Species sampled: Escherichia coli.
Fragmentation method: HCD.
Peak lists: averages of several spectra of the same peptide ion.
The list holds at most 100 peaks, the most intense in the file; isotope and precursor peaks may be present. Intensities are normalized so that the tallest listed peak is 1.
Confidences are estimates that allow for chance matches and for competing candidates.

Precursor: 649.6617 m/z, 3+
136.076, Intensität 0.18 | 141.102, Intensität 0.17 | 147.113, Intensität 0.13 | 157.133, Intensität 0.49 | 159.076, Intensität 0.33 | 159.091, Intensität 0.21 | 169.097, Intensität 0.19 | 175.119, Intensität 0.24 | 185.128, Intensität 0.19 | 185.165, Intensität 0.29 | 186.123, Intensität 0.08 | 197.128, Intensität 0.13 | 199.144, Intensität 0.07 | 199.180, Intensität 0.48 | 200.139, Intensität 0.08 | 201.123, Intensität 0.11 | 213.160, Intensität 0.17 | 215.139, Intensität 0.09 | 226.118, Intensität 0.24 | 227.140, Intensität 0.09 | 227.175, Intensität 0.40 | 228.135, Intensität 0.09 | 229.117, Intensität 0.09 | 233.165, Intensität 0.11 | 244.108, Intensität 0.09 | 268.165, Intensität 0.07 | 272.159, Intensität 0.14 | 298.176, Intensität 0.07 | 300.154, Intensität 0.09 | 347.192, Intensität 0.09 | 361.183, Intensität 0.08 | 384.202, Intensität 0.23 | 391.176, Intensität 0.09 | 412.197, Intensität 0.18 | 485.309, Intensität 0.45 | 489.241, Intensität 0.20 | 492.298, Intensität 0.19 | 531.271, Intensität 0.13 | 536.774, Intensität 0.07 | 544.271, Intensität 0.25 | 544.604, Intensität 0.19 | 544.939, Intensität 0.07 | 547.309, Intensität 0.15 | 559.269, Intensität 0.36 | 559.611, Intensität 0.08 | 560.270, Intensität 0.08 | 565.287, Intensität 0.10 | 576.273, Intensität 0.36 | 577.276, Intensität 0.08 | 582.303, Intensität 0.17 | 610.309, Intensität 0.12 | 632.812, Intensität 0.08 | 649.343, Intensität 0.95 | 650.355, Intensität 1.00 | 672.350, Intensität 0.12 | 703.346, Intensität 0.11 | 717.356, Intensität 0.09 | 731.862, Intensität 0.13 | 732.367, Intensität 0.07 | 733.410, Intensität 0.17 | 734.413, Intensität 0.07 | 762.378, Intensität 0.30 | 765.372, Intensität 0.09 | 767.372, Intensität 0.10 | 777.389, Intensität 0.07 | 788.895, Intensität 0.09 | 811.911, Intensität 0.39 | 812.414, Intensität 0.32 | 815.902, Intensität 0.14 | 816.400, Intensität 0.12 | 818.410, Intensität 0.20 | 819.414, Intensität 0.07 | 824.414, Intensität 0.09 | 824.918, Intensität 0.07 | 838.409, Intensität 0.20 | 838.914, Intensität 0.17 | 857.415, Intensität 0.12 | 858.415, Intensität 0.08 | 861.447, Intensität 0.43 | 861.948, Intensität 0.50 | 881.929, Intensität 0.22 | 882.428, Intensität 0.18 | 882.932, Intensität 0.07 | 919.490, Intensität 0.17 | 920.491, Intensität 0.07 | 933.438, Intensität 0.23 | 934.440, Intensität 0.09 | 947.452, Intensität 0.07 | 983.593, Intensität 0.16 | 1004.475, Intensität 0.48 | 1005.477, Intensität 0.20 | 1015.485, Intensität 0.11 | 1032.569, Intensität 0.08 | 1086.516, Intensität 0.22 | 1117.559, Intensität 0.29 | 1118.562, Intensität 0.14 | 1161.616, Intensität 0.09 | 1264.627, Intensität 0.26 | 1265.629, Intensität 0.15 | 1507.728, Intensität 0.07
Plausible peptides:
1) ALN(deam)ADDGKEIWSVSLAEK (prob. 99%)
Modified residues: deamidation on N3
Formula: C85H135N21O31
Calculated mass: 1945.9633 Da
Matched intensity: 17%
Protein: Outer membrane protein assembly factor BamB (bamB, P77774)
Taxon: Escherichia coli
Order not shown by the fragments: A1-L2, D5-K8, S12-V13, S14-L15, A16-E17
Peaks accounted for: 157.133 -> a2, 881.929 -> y16++, 159.091 -> imm(W), 185.128 -> b2, 882.428 -> y16++ iso1, 733.410 -> y7, 919.490 -> y8, 547.309 -> y5, 272.159 -> a3, 815.902 -> y15-NH3++, 147.113 -> y1, 816.400 -> y15-NH3++ iso1, 347.192 -> y3, 788.895 -> y14++, 1161.616 -> y10, 300.154 -> b3, 824.414 -> y15++, 1032.569 -> y9, 734.413 -> y7 iso1, 824.918 -> y15++ iso1, 920.491 -> y8 iso1, 882.932 -> y16++ iso2